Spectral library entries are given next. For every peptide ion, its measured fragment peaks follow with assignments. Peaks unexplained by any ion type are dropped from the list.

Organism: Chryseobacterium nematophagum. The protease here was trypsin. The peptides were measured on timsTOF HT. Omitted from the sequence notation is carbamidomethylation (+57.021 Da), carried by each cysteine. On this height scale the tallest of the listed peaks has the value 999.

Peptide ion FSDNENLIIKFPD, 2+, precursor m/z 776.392
m/z:231.0974; intensity:183; annotation:y2
m/z:378.1663; intensity:494; annotation:y3
m/z:389.2553; intensity:104; annotation:internal-IKF
m/z:446.1506; intensity:97; annotation:internal-SDNE
m/z:502.3409; intensity:248; annotation:internal-IIKF
m/z:506.2618; intensity:999; annotation:y4
m/z:576.1945; intensity:93; annotation:b5-NH3
m/z:593.2205; intensity:197; annotation:b5
m/z:619.3455; intensity:568; annotation:y5
m/z:690.2374; intensity:187; annotation:b6-NH3
m/z:707.2646; intensity:109; annotation:b6
m/z:732.4292; intensity:483; annotation:y6
m/z:792.3497; intensity:98; annotation:a7
m/z:803.3220; intensity:195; annotation:b7-NH3
m/z:820.3473; intensity:215; annotation:b7
m/z:845.5147; intensity:109; annotation:y7
m/z:905.4349; intensity:65; annotation:a8
m/z:933.4323; intensity:410; annotation:b8
m/z:959.5541; intensity:185; annotation:y8
m/z:1029.4926; intensity:121; annotation:b9-NH3
m/z:1046.5160; intensity:295; annotation:b9
m/z:1088.5946; intensity:84; annotation:y9
m/z:1174.6082; intensity:143; annotation:b10
m/z:1303.6674; intensity:150; annotation:b11-H2O
m/z:1321.6803; intensity:498; annotation:b11
m/z:1551.7773; intensity:211; annotation:precursor
Confidence in the match: very high

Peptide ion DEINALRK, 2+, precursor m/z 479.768
m/z:217.0842; intensity:15; annotation:a2
m/z:245.0762; intensity:60; annotation:b2
m/z:303.2138; intensity:26; annotation:y2
m/z:358.1599; intensity:32; annotation:b3
m/z:416.2978; intensity:66; annotation:y3
m/z:455.2725; intensity:13; annotation:internal-NALR
m/z:487.3336; intensity:199; annotation:y4
m/z:584.3527; intensity:172; annotation:y5-NH3
m/z:601.3792; intensity:999; annotation:y5
m/z:697.4360; intensity:90; annotation:y6-NH3
m/z:714.4635; intensity:544; annotation:y6
m/z:812.4249; intensity:25; annotation:b7
m/z:825.4992; intensity:37; annotation:y7-H2O
m/z:843.5034; intensity:55; annotation:y7
m/z:958.5322; intensity:521; annotation:precursor
Confidence in the match: very high

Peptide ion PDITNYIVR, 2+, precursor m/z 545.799
m/z:213.0883; intensity:16; annotation:b2
m/z:274.1874; intensity:21; annotation:y2
m/z:278.1117; intensity:16; annotation:internal-NY
m/z:326.1679; intensity:46; annotation:b3
m/z:379.1588; intensity:33; annotation:internal-TNY
m/z:387.2711; intensity:52; annotation:y3
m/z:391.1996; intensity:14; annotation:internal-NYI
m/z:409.2110; intensity:34; annotation:b4-H2O
m/z:427.2169; intensity:17; annotation:b4
m/z:492.2452; intensity:29; annotation:internal-ITNY
m/z:550.3359; intensity:171; annotation:y4
m/z:647.3548; intensity:22; annotation:y5-NH3
m/z:664.3792; intensity:382; annotation:y5
m/z:747.4193; intensity:32; annotation:y6-H2O
m/z:748.3979; intensity:24; annotation:y6-NH3
m/z:765.4257; intensity:999; annotation:y6
m/z:878.5087; intensity:598; annotation:y7
m/z:993.5376; intensity:744; annotation:y8
m/z:1090.5918; intensity:118; annotation:precursor
Confidence in the match: very high

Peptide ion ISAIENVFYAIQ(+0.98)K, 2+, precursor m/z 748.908
m/z:254.1510; intensity:200; annotation:b3-H2O
m/z:272.1631; intensity:84; annotation:b3
m/z:357.1736; intensity:65; annotation:internal-IEN
m/z:389.2373; intensity:79; annotation:y3
m/z:460.2757; intensity:247; annotation:y4
m/z:623.3407; intensity:487; annotation:y5
m/z:727.3973; intensity:89; annotation:b7
m/z:770.4075; intensity:815; annotation:y6
m/z:869.4762; intensity:284; annotation:y7
m/z:983.5189; intensity:639; annotation:y8
m/z:1094.5492; intensity:184; annotation:y9-H2O
m/z:1112.5601; intensity:999; annotation:y9
m/z:1225.6478; intensity:358; annotation:y10
m/z:1296.6875; intensity:182; annotation:y11
m/z:1383.7047; intensity:356; annotation:y12
m/z:1496.8025; intensity:646; annotation:precursor
Confidence in the match: very high

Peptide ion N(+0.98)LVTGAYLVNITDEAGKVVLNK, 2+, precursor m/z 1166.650
m/z:374.2393; intensity:33; annotation:y3
m/z:473.3112; intensity:13; annotation:y4
m/z:557.2971; intensity:11; annotation:b6
m/z:572.3783; intensity:20; annotation:y5
m/z:720.3578; intensity:29; annotation:b7
m/z:828.5203; intensity:10; annotation:y8
m/z:833.4339; intensity:20; annotation:b8
m/z:932.5108; intensity:12; annotation:b9
m/z:957.5681; intensity:11; annotation:y9
m/z:1072.5985; intensity:10; annotation:y10
m/z:1173.6407; intensity:14; annotation:y11
m/z:1400.7627; intensity:16; annotation:y13
m/z:2005.1034; intensity:27; annotation:y19
m/z:2104.1707; intensity:35; annotation:y20
m/z:2217.2529; intensity:26; annotation:y21
m/z:2332.2803; intensity:999; annotation:precursor
Confidence in the match: very high